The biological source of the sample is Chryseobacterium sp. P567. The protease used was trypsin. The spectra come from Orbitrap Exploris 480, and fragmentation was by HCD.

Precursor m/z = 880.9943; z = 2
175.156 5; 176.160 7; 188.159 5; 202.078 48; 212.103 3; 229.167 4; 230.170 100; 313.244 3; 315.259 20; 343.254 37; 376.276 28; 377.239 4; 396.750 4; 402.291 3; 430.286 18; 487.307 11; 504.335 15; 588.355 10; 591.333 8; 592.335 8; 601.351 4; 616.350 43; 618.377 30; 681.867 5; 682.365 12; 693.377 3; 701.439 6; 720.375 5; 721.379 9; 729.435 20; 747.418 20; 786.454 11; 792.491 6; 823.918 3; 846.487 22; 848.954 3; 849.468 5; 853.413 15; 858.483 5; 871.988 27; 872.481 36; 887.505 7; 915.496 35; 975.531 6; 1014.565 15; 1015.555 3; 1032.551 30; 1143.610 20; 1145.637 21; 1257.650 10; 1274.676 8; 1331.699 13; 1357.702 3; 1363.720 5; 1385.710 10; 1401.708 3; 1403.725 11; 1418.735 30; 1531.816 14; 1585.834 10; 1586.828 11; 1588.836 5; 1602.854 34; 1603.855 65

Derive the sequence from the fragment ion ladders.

Given a precursor m/z of 880.9943 and a charge of 2+, the neutral mass equals 1759.974 Da.

y series read C-terminus first; origin at water plus a proton (19.018):
y1 376.276: +357.258 = K(+229.16)
y2 504.335: +128.059 = Q
y3 618.377: +114.042 = N
y4 747.418: +129.041 = E
y5 846.487: +99.069 = V
y6 975.531: +129.044 = E
y7 1032.551: +57.020 = G
y8 1145.637: +113.086 = L/I
y9 1274.676: +129.039 = E
y10 1331.699: +57.023 = G
y11 1418.735: +87.036 = S
Subtract the last y ion from the whole peptide (MH+): 342.25 = L/I with the terminal +229.16

Reading from the N-terminal end, the b series starts at a proton (1.007):
b1 343.254: +342.247 = L/I with the terminal +229.16
b2 430.286: +87.032 = S
b3 487.307: +57.021 = G
b4 616.350: +129.043 = E
b5 729.435: +113.085 = L/I
b6 786.454: +57.019 = G
b7 915.496: +129.042 = E
b8 1014.565: +99.069 = V
b9 1143.610: +129.045 = E
b10 1257.650: +114.040 = N
b11 1385.710: +128.060 = Q
Last b -> MH+ - H2O (whole peptide): 357.26 = K(+229.16)

The peptide comes out as (+229.16)-LSGELGEVENQK(+229.16), calculated mass 1759.972 Da. The ladders do not distinguish L from I.

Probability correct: 0.99
Peak annotations:
* 376.276 = y1
* 504.335 = y2
* 618.377 = y3
* 747.418 = y4
* 846.487 = y5
* 975.531 = y6
* 1032.551 = y7
* 1145.637 = y8
* 1274.676 = y9
* 1331.699 = y10
* 1418.735 = y11
* 343.254 = b1
* 430.286 = b2
* 487.307 = b3
* 616.350 = b4
* 729.435 = b5
* 786.454 = b6
* 915.496 = b7
* 1014.565 = b8
* 1143.610 = b9
* 1257.650 = b10
* 1385.710 = b11
* 601.351 = y3-NH3
* 1401.708 = y11-NH3
* 315.259 = a1
* 402.291 = a2
* 588.355 = a4
* 701.439 = a5
* 887.505 = a7
* 871.988 = precursor-H2O++
* 872.481 = precursor-NH3++
* 230.170 = whole tag